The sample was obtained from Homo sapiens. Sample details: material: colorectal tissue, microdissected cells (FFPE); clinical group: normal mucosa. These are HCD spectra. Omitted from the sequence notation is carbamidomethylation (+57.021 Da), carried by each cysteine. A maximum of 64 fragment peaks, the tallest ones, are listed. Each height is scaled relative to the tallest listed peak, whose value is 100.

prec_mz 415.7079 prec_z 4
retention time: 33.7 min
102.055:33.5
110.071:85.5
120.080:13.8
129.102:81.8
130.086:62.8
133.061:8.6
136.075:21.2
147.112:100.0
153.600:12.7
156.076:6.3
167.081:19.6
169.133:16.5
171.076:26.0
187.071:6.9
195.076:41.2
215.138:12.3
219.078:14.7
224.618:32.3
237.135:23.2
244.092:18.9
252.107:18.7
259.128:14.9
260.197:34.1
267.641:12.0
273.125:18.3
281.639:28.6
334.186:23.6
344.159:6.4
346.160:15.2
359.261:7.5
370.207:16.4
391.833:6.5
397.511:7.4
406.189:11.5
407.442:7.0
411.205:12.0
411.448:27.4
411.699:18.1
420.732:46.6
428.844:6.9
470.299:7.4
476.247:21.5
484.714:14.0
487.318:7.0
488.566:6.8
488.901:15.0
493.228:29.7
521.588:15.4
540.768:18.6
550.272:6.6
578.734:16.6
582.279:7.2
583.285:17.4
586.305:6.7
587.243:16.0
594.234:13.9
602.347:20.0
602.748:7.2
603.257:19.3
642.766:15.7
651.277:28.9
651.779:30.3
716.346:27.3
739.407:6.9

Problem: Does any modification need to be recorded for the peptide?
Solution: No reportable modification.

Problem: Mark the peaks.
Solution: 147.11 is y1; 260.20 is y2; 359.26 is y3; 487.32 is y4; 602.35 is y5; 739.41 is y6; 370.21 is y6++; 420.73 is y7++; 488.57 is y12+++; 521.59 is y13+++; 334.19 is b3; 224.62 is b4++; 281.64 is b5++; 346.16 is b6++; 587.24 is b10++; 391.83 is b10+++; 651.28 is b11++; 129.10 is y1-H2O; 130.09 is y1-NH3; 470.30 is y4-NH3; 476.25 is y8-H2O++; 540.77 is y9-H2O++; 273.13 is b5-NH3++; 578.73 is b10-NH3++; 642.77 is b11-NH3++; 169.13 is a2; 411.21 is p-H2O++++; 411.45 is p-NH3++++; 237.14 is internal-VH; 244.09 is internal-NE; 252.11 is internal-HN; 102.06 is Imm-E; 110.07 is Imm-H; 411.70 is p-NH3++++ iso1; 651.78 is b11++ iso1

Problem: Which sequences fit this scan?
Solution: PVHNNEETHDQVLK (prob. 0.99)

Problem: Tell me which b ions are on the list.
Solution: b3, b4, b5, b6, b10 and b11.